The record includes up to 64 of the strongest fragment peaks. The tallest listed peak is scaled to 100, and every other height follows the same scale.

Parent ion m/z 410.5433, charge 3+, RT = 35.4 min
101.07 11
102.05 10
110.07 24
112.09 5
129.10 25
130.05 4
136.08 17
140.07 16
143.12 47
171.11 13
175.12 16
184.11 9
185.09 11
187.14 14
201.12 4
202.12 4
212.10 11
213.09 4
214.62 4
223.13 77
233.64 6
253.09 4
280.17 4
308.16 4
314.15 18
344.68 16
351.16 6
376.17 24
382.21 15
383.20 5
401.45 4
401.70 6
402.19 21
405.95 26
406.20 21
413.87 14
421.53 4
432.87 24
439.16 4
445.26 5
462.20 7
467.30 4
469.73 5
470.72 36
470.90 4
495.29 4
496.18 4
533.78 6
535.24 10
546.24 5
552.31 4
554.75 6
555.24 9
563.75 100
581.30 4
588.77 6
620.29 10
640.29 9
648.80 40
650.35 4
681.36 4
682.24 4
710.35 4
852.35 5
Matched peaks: immonium E (102.05), immonium R-NH3 (112.09), immonium Y (136.08), y1 (175.12), y3++ (233.64), y7++ (469.73), y8++ (533.78), y4 (581.30), y5 (710.35)
Candidate: YKDLEDYKR - probable, 90%
Modified residues: none
Molecular formula: C55H84N14O18
Share of listed intensity explained: 8%
Bond coverage: 6 of 8
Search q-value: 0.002
Precursor neutral mass: 1228.608 Da

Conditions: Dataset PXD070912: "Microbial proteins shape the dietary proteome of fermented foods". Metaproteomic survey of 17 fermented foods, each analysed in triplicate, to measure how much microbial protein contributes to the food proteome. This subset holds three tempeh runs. The sample: material: tempeh; extract: SDS lysate, S-Trap tryptic peptides. The sample was digested using trypsin. Which instrument and fragmentation? Orbitrap Exploris 480 and HCD.